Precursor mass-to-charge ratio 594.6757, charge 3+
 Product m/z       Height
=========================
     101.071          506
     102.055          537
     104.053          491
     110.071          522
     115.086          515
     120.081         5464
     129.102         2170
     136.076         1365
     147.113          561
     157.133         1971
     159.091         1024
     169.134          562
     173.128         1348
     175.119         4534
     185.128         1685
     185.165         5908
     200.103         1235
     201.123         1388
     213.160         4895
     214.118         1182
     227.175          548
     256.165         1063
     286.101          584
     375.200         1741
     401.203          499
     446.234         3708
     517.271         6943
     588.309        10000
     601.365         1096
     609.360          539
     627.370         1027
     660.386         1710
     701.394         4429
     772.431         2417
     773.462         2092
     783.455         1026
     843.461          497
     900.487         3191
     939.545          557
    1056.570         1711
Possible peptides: no peptide assigned

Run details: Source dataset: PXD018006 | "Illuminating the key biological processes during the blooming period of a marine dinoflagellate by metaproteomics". Organism: Prorocentrum donghaiense. Experimental condition: material: cells (field phytoplankton); setting: coastal sea, dinoflagellate bloom area; extract: tryptic peptides, high-pH reversed-phase fraction. enzyme=trypsin. Fragmentation by HCD; spectra measured on Q Exactive HF.